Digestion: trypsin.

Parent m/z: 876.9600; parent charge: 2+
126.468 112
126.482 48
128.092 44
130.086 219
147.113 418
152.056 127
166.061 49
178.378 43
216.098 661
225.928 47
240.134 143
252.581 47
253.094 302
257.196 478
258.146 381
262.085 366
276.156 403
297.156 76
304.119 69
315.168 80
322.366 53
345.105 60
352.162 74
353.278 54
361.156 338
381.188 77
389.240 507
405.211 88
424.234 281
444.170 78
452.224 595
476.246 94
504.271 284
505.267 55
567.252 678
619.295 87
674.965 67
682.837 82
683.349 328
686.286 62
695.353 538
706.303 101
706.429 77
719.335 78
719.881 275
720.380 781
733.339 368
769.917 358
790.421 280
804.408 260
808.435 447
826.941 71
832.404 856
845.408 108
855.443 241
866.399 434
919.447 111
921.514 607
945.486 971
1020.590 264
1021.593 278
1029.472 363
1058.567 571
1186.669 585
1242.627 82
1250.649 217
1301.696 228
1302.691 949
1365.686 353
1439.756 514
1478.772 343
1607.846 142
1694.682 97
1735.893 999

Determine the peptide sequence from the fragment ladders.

The precursor appears at m/z 876.9600 with charge 2+; its neutral mass is 1751.905 Da.

y ions in order from the C-terminus, measured from water plus a proton (19.018):
y1 147.113: +128.095 = K
y2 276.156: +129.043 = E
y3 389.240: +113.084 = L/I
y4 504.271: +115.031 = D
y5 619.295: +115.024 = D
y6 733.339: +114.044 = N
y7 832.404: +99.065 = V
y8 945.486: +113.082 = L/I
y9 1058.567: +113.081 = L/I
y10 1186.669: +128.102 = K
y11 1301.696: +115.027 = D
Going from the last y ion to the whole peptide (MH+): 451.22 = a gap, left open

b series, reading in from the N-terminus, initial value a proton (1.007):
b2 216.098: +215.091 = a gap, perhaps N + T, or Q + S
b3 315.168: +99.070 = V
b4 452.224: +137.056 = H
b5 567.252: +115.028 = D
b6 695.353: +128.101 = K
b7 808.435: +113.082 = L/I
b8 921.514: +113.079 = L/I
b9 1020.590: +99.076 = V

These singly charged ions give only part of the sequence: {215.091}VHDKLLVNDDLEK. L stands for leucine or isoleucine, which have the same mass.

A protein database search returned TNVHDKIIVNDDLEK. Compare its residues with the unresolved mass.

The gap of 215.091 is TN, calculated 215.091.
The whole peptide comes to 1751.905 Da, against 1751.905 measured.

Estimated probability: 99%
Assigned peaks: 945.486 -> y(8), 832.404 -> y(7), 567.252 -> b(5), 216.098 -> b(2), 921.514 -> b(8), 452.224 -> b(4), 1186.669 -> y(10), 1058.567 -> y(9), 695.353 -> b(6), 389.240 -> y(3), 808.435 -> b(7), 147.113 -> y(1), 276.156 -> y(2), 258.146 -> y(2)-H2O, 733.339 -> y(6), 253.094 -> HD internal, 504.271 -> y(4), 424.234 -> a(4), 790.421 -> b(7)-H2O, 1021.593 -> b(9) iso1, 719.881 -> y(12)(2+), 1020.590 -> b(9), 1301.696 -> y(11), 130.086 -> y(1)-NH3, 619.295 -> y(5), 682.837 -> b(12)(2+), 315.168 -> b(3), 444.170 -> VNDD internal, 381.188 -> HDK internal, 297.156 -> b(3)-H2O, 352.162 -> VHD internal, 345.105 -> NDD internal